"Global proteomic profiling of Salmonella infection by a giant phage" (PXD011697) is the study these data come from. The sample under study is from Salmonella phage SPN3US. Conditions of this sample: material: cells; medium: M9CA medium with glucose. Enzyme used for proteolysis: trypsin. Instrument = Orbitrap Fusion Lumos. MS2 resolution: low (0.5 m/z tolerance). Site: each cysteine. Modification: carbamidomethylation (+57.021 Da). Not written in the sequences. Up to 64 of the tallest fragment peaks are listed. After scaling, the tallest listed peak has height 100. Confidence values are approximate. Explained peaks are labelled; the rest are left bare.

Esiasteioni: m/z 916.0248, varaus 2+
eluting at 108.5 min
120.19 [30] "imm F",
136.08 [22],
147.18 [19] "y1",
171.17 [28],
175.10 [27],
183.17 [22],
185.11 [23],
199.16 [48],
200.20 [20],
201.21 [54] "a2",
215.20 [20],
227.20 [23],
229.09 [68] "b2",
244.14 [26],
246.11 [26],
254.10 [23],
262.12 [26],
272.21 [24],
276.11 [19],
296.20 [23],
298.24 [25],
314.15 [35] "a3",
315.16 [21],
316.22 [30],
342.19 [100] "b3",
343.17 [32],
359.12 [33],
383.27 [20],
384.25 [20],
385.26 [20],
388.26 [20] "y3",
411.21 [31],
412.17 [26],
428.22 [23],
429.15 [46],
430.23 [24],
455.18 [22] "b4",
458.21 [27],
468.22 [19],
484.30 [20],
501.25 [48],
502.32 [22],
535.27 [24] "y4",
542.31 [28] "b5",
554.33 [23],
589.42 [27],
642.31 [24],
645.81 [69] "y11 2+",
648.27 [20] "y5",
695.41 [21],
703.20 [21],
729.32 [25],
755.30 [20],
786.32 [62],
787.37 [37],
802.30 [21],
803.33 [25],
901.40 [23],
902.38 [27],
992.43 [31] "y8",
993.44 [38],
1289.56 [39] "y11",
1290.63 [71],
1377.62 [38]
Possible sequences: {"LDIISPTVCLALFQLK": "near certain"}
PTMs: only the fixed ones
Error: +1.4 ppm
Bonds covered: 9 of 15
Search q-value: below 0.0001
From protein: Putative DNA-directed RNA polymerase beta subunit 4 (SPN3US_0240, G5DEY3)
Residues: 68-83
Observed mass: 1830.035 Da
Residues the ladder does not order: L1-D2, P6-V8, C9-A11, Q14-L15